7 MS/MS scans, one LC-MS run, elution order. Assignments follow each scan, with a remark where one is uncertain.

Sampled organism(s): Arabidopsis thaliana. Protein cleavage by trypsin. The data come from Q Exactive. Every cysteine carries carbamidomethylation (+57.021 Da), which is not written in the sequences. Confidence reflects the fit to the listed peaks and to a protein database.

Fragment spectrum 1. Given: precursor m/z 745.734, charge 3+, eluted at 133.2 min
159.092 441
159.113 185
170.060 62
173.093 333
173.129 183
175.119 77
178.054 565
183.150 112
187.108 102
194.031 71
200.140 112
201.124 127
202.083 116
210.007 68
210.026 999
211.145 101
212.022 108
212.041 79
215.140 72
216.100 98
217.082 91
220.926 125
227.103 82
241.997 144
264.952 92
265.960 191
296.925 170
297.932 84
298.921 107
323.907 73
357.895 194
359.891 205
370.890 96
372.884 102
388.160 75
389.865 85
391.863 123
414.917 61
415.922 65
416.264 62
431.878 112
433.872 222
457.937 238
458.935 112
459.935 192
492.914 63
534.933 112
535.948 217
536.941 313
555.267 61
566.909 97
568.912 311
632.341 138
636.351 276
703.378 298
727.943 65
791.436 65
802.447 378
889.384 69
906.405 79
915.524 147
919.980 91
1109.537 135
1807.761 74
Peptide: SLSLFKEGSCPLLVATDVAAR at M+1 (strong)
Mods: only the fixed ones; Explained intensity: 16%; Neutral mass: 2234.180 Da (M+1 peak)
Matched peaks:
159.092 441 ?
159.113 185 ?
170.060 62 ?
173.093 333 ?
173.129 183 a(2)
175.119 77 y(1)
178.054 565 ?
183.150 112 ?
187.108 102 ?
194.031 71 ?
200.140 112 ?
201.124 127 b(2)
202.083 116 ?
210.007 68 ?
210.026 999 ?
211.145 101 ?
212.022 108 ?
212.041 79 ?
215.140 72 ?
216.100 98 ?
217.082 91 ?
220.926 125 ?
227.103 82 ?
241.997 144 ?
264.952 92 ?
265.960 191 ?
296.925 170 ?
297.932 84 ?
298.921 107 ?
323.907 73 ?
357.895 194 ?
359.891 205 ?
370.890 96 ?
372.884 102 ?
388.160 75 ?
389.865 85 ?
391.863 123 ?
414.917 61 ?
415.922 65 ?
416.264 62 y(4)
431.878 112 ?
433.872 222 ?
457.937 238 ?
458.935 112 ?
459.935 192 ?
492.914 63 ?
534.933 112 ?
535.948 217 ?
536.941 313 ?
555.267 61 b(10)^2
566.909 97 ?
568.912 311 ?
632.341 138 y(6)
636.351 276 ?
703.378 298 y(7)
727.943 65 ?
791.436 65 ?
802.447 378 y(8)
889.384 69 ?
906.405 79 ?
915.524 147 y(9)
919.980 91 ?
1109.537 135 b(10)
1807.761 74 ?

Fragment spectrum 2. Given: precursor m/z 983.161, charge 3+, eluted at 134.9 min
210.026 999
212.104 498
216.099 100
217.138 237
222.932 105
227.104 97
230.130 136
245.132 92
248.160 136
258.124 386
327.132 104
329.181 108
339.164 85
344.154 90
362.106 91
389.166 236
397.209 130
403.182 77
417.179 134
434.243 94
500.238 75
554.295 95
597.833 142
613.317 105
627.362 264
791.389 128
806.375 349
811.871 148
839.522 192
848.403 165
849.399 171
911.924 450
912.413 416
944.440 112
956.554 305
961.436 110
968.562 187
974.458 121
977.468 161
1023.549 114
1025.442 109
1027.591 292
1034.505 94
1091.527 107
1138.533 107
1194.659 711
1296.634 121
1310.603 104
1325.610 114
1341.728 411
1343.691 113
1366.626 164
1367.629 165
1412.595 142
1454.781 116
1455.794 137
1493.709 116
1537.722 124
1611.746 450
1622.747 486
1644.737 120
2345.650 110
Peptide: AWMAAQDQPHENLIFPEEVLPRGNAL at M+1 (moderate) or AWMAAQDQPHEN[Deamidated]LIFPEEVLPRGNAL (very weak)
From protein: Photosystem II D2 protein (psbD, P56761); Taxon: Arabidopsis thaliana; Neutral mass: 2946.461 Da (M+1 peak)
Matched peaks (first sequence):
210.026 999 ?
212.104 498 ?
216.099 100 ?
217.138 237 ?
222.932 105 ?
227.104 97 ?
230.130 136 a(2)
245.132 92 ?
248.160 136 ?
258.124 386 b(2)
327.132 104 ?
329.181 108 ?
339.164 85 ?
344.154 90 ?
362.106 91 ?
389.166 236 b(3)
397.209 130 ?
403.182 77 ?
417.179 134 ?
434.243 94 ?
500.238 75 ?
554.295 95 ?
597.833 142 y(11)^2
613.317 105 ?
627.362 264 y(6)
791.389 128 ?
806.375 349 ?
811.871 148 ?
839.522 192 y(8)
848.403 165 ?
849.399 171 ?
911.924 450 ?
912.413 416 ?
944.440 112 ?
956.554 305 ?
961.436 110 ?
968.562 187 y(9)
974.458 121 ?
977.468 161 ?
1023.549 114 ?
1025.442 109 ?
1027.591 292 ?
1034.505 94 ?
1091.527 107 ?
1138.533 107 ?
1194.659 711 y(11)
1296.634 121 ?
1310.603 104 ?
1325.610 114 ?
1341.728 411 y(12)
1343.691 113 ?
1366.626 164 ?
1367.629 165 ?
1412.595 142 ?
1454.781 116 ?
1455.794 137 ?
1493.709 116 ?
1537.722 124 ?
1611.746 450 ?
1622.747 486 ?
1644.737 120 ?
2345.650 110 ?

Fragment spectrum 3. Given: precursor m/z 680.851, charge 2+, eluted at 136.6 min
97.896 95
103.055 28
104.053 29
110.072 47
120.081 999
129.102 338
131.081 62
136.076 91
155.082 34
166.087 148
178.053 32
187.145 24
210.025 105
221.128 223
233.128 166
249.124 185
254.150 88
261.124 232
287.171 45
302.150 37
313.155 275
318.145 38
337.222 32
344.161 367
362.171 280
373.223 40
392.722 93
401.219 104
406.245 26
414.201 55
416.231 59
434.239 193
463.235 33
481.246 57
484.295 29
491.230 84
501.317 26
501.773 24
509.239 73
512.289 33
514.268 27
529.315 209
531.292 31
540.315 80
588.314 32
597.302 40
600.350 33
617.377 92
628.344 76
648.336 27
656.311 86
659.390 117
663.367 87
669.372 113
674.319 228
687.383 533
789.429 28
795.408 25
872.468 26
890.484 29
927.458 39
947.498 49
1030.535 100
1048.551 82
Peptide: SAKFPGVPYTFF (very strong)
Mods: none; Explained intensity: 75%; Neutral mass: 1359.687 Da; Specificity: one end was not made by the enzyme
Matched peaks:
97.896 95 ?
103.055 28 ?
104.053 29 ?
110.072 47 ?
120.081 999 imm F
129.102 338 ?
131.081 62 a(2)
136.076 91 imm Y
155.082 34 internal PG
166.087 148 y(1)
178.053 32 ?
187.145 24 ?
210.025 105 ?
221.128 223 internal TF-28
233.128 166 internal PY-28
249.124 185 internal TF
254.150 88 internal PGV
261.124 232 internal PY
287.171 45 b(3)
302.150 37 internal FPG
313.155 275 y(2)
318.145 38 ?
337.222 32 ?
344.161 367 internal PYT-18
362.171 280 internal PYT
373.223 40 internal KFP
392.722 93 b(8)^2
401.219 104 internal FPGV
406.245 26 a(4)
414.201 55 y(3)
416.231 59 b(4)-18
434.239 193 b(4)
463.235 33 ?
481.246 57 ?
484.295 29 ?
491.230 84 ?
501.317 26 ?
501.773 24 ?
509.239 73 internal PYTF
512.289 33 ?
514.268 27 b(5)-17
529.315 209 ?
531.292 31 b(5)
540.315 80 ?
588.314 32 b(6)
597.302 40 ?
600.350 33 ?
617.377 92 ?
628.344 76 ?
648.336 27 ?
656.311 86 y(5)-18
659.390 117 a(7)
663.367 87 ?
669.372 113 b(7)-18
674.319 228 y(5)
687.383 533 b(7)
789.429 28 ?
795.408 25 ?
872.468 26 ?
890.484 29 ?
927.458 39 y(8)
947.498 49 b(9)
1030.535 100 b(10)-18
1048.551 82 b(10)

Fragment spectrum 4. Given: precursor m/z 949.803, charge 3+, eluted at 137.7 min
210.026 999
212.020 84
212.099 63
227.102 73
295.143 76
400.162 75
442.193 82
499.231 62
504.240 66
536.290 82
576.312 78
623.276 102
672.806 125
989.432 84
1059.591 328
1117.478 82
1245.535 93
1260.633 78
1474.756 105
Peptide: ATDDDRSVEQQVLESNPLLEAFGNAK at M+1 (strong)
Mods: none; Explained intensity: 36%; Neutral mass: 2846.387 Da (M+1 peak)
Matched peaks:
210.026 999 ?
212.020 84 ?
212.099 63 ?
227.102 73 ?
295.143 76 ?
400.162 75 ?
442.193 82 ?
499.231 62 ?
504.240 66 ?
536.290 82 y(5)
576.312 78 ?
623.276 102 b(11)^2
672.806 125 b(12)^2
989.432 84 b(9)
1059.591 328 y(10)
1117.478 82 b(10)
1245.535 93 b(11)
1260.633 78 y(12)
1474.756 105 ?

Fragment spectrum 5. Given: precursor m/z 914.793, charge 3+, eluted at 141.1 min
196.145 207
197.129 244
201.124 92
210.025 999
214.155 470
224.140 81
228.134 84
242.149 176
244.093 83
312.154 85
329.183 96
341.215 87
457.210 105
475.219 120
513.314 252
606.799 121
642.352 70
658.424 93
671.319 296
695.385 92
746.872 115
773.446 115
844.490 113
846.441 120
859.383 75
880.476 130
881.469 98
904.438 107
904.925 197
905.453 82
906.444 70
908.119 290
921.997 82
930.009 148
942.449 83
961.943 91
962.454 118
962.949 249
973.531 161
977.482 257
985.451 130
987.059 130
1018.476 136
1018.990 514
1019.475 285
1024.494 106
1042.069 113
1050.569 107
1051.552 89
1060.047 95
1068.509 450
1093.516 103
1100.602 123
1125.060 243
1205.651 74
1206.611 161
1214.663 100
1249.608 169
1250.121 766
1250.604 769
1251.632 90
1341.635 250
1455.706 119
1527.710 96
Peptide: QISYLVLDEADRMLDMGFEPQIR at M+3 (strong)
Mods: none; Explained intensity: 29%; Neutral mass: 2741.357 Da (M+3 peak)
Matched peaks:
196.145 207 ?
197.129 244 ?
201.124 92 ?
210.025 999 ?
214.155 470 a(2)
224.140 81 b(2)-18
228.134 84 ?
242.149 176 b(2)
244.093 83 ?
312.154 85 b(3)-17
329.183 96 b(3)
341.215 87 ?
457.210 105 ?
475.219 120 b(4)-17
513.314 252 y(4)
606.799 121 ?
642.352 70 y(5)
658.424 93 ?
671.319 296 ?
695.385 92 ?
746.872 115 y(12)^2
773.446 115 ?
844.490 113 ?
846.441 120 y(7)
859.383 75 ?
880.476 130 ?
881.469 98 ?
904.438 107 y(15)^2
904.925 197 ?
905.453 82 ?
906.444 70 ?
908.119 290 p-17^3
921.997 82 ?
930.009 148 ?
942.449 83 ?
961.943 91 y(16)^2
962.454 118 ?
962.949 249 ?
973.531 161 ?
977.482 257 y(8)
985.451 130 ?
987.059 130 ?
1018.476 136 y(17)^2
1018.990 514 ?
1019.475 285 ?
1024.494 106 ?
1042.069 113 ?
1050.569 107 ?
1051.552 89 ?
1060.047 95 ?
1068.509 450 ?
1093.516 103 ?
1100.602 123 ?
1125.060 243 ?
1205.651 74 ?
1206.611 161 ?
1214.663 100 ?
1249.608 169 y(21)^2
1250.121 766 y(21)^2 iso1
1250.604 769 ?
1251.632 90 ?
1341.635 250 ?
1455.706 119 ?
1527.710 96 ?

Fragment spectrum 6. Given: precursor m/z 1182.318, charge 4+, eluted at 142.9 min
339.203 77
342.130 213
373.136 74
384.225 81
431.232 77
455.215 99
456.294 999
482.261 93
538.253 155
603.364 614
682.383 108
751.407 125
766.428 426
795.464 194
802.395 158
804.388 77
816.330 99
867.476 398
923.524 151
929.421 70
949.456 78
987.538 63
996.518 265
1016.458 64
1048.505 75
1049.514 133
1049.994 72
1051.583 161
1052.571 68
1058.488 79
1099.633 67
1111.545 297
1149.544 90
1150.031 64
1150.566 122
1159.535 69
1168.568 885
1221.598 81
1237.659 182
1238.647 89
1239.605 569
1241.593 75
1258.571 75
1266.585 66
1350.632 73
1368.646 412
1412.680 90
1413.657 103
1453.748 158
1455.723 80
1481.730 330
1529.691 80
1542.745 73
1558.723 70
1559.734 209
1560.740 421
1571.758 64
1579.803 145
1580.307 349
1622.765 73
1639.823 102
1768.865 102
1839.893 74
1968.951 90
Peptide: QKLESLLQQWSEWEAEQNSLSEDQEQVLEAGDETYFPALR at M+2 (weak) or Q[Deamidated]KLESLLQQWSEWEAEQNSLSEDQEQVLEAGDETYFPALR at M+1 (very weak) or QKLESLLQ[Deamidated]QWSEWEAEQNSLSEDQEQVLEAGDETYFPALR at M+1 (very weak) or QKLESLLQQ[Deamidated]WSEWEAEQNSLSEDQEQVLEAGDETYFPALR at M+1 (very weak)
Neutral mass: 4725.243 Da (M+2 peak)
Matched peaks (first sequence):
339.203 77 ?
342.130 213 ?
373.136 74 internal EDQ
384.225 81 ?
431.232 77 ?
455.215 99 ?
456.294 999 y(4)
482.261 93 b(4)-17
538.253 155 ?
603.364 614 y(5)
682.383 108 b(6)-17
751.407 125 ?
766.428 426 y(6)
795.464 194 b(7)-17
802.395 158 ?
804.388 77 ?
816.330 99 ?
867.476 398 y(7)
923.524 151 b(8)-17
929.421 70 ?
949.456 78 ?
987.538 63 ?
996.518 265 y(8)
1016.458 64 ?
1048.505 75 b(17)-18^2
1049.514 133 ?
1049.994 72 ?
1051.583 161 b(9)-17
1052.571 68 ?
1058.488 79 ?
1099.633 67 ?
1111.545 297 y(9)
1149.544 90 b(19)-17^2
1150.031 64 ?
1150.566 122 y(10)-18
1159.535 69 ?
1168.568 885 y(10)
1221.598 81 y(11)-18
1237.659 182 b(10)-17
1238.647 89 ?
1239.605 569 y(11)
1241.593 75 ?
1258.571 75 ?
1266.585 66 ?
1350.632 73 y(12)-18
1368.646 412 y(12)
1412.680 90 ?
1413.657 103 ?
1453.748 158 b(12)-17
1455.723 80 ?
1481.730 330 y(13)
1529.691 80 ?
1542.745 73 ?
1558.723 70 ?
1559.734 209 ?
1560.740 421 ?
1571.758 64 ?
1579.803 145 ?
1580.307 349 ?
1622.765 73 ?
1639.823 102 b(13)-17
1768.865 102 b(14)-17
1839.893 74 b(15)-17
1968.951 90 b(16)-17

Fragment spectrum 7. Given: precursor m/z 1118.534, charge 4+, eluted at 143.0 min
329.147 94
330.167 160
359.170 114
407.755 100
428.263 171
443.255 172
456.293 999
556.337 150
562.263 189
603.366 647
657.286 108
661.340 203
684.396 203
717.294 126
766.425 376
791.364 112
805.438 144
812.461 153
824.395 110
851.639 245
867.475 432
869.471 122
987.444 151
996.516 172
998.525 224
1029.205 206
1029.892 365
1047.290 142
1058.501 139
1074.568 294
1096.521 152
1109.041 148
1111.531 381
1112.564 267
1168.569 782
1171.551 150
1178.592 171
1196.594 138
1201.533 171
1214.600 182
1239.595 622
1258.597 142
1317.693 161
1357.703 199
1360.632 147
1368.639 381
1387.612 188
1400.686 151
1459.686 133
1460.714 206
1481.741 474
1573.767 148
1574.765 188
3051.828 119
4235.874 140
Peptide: LESLLQQWSEWEAEQNSLSEDQEQVLEAGDETYFPALR at M+3 (moderate) or LESLLQQWSEWEAEQN[Deamidated]SLSEDQEQVLEAGDETYFPALR at M+2 (very weak)
Neutral mass: 4470.107 Da (M+3 peak)
Matched peaks (first sequence):
329.147 94 internal AEQ
330.167 160 b(3)
359.170 114 ?
407.755 100 ?
428.263 171 ?
443.255 172 b(4)
456.293 999 y(4)
556.337 150 b(5)
562.263 189 ?
603.366 647 y(5)
657.286 108 ?
661.340 203 ?
684.396 203 b(6)
717.294 126 ?
766.425 376 y(6)
791.364 112 ?
805.438 144 ?
812.461 153 b(7)
824.395 110 ?
851.639 245 ?
867.475 432 y(7)
869.471 122 ?
987.444 151 ?
996.516 172 y(8)
998.525 224 b(8)
1029.205 206 ?
1029.892 365 ?
1047.290 142 ?
1058.501 139 ?
1074.568 294 ?
1096.521 152 y(19)-18^2
1109.041 148 ?
1111.531 381 y(9)
1112.564 267 ?
1168.569 782 y(10)
1171.551 150 ?
1178.592 171 ?
1196.594 138 b(10)-18
1201.533 171 ?
1214.600 182 b(10)
1239.595 622 y(11)
1258.597 142 ?
1317.693 161 ?
1357.703 199 ?
1360.632 147 ?
1368.639 381 y(12)
1387.612 188 ?
1400.686 151 b(11)
1459.686 133 ?
1460.714 206 ?
1481.741 474 y(13)
1573.767 148 ?
1574.765 188 ?
3051.828 119 ?
4235.874 140 ?